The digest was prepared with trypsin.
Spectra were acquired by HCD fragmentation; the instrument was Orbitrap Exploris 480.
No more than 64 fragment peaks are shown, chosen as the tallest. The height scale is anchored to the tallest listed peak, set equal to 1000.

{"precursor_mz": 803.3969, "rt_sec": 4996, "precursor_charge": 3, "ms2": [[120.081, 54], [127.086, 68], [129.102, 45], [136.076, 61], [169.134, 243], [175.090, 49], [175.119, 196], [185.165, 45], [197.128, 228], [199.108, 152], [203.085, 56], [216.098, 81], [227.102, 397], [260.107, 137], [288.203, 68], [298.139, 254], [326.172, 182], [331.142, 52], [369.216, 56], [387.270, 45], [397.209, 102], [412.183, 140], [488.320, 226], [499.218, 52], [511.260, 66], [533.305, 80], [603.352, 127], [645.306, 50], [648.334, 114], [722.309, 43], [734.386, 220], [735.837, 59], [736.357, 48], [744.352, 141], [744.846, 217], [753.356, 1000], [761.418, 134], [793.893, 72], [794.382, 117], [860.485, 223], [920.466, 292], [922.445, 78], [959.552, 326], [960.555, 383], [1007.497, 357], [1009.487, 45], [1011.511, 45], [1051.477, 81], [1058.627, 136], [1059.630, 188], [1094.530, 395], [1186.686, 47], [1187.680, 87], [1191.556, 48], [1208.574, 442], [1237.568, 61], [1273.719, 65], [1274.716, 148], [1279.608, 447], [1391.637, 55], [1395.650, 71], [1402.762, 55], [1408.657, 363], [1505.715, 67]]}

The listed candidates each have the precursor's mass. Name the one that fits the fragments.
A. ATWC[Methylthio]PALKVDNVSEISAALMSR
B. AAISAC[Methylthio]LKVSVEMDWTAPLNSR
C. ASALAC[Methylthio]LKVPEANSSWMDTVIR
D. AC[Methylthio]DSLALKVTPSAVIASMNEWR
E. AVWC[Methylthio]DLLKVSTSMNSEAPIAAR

Best fit: C

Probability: 0.99
What each peak is:
m/z 169.134: VP-CO internal
m/z 175.119: y1
m/z 197.128: VP internal
m/z 199.108: PE-CO internal
m/z 227.102: PE internal
m/z 288.203: y2
m/z 298.139: PEA internal
m/z 326.172: VPE internal
m/z 387.270: y3
m/z 397.209: VPEA internal
m/z 412.183: PEAN internal
m/z 488.320: y4
m/z 499.218: PEANS internal
m/z 603.352: y5
m/z 734.386: y6
m/z 744.352: y13-H2O++
m/z 744.846: y13-NH3++
m/z 753.356: y13++
m/z 793.893: y14-H2O++
m/z 794.382: y14-NH3++
m/z 920.466: y7
m/z 1007.497: y8
m/z 1094.530: y9
m/z 1191.556: y10-NH3
m/z 1208.574: y10
m/z 1279.608: y11
m/z 1391.637: y12-NH3
m/z 1408.657: y12
m/z 1505.715: y13
Likely interfering peptide: AMGASQVVVIDLSASR, charge 2, m/z 802.43; its peaks: b2 203.085, b3 260.107, b4 331.142, y5 533.305, b7 645.306, y6 648.334, y7 761.418, y8 860.485, y9 959.552, y10 1058.627, y11 1186.686, y12 1273.719